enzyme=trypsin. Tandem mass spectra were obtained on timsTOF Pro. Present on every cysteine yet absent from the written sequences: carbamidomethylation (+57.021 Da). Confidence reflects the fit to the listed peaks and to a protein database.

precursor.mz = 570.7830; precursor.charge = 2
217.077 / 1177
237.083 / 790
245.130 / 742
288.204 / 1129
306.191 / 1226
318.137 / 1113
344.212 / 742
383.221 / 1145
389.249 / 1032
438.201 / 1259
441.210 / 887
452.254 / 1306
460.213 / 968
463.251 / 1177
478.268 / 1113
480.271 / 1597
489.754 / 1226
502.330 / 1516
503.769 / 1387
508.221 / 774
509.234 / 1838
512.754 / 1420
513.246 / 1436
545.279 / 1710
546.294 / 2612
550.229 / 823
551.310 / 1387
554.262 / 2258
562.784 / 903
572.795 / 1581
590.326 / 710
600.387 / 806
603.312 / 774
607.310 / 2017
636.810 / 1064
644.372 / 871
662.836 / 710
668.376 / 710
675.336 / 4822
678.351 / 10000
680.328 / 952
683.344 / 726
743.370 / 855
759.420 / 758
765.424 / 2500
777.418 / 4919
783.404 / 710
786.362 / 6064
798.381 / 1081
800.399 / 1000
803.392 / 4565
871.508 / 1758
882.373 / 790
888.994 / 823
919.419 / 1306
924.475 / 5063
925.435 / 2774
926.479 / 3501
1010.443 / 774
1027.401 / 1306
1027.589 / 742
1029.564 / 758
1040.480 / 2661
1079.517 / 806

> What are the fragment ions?
478.268  y4
607.310  y5 +E
678.351  y6 +A
777.418  y7 +V
924.475  y8 +F

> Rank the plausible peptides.
SEFVAELMSK
ID confidence: 99%

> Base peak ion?
The signal at m/z 678.351 is annotated y6: the last 6 residues (AELMSK), charge 1+.

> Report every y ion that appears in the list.
y4, y5, y6, y7 and y8.

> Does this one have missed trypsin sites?
None present.

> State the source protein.
Periplasmic beta-glucosidase (SAMN05444388_10454, A0A1M5M5I3), residues 33 to 42 (not unique: other genes encoding it, 1).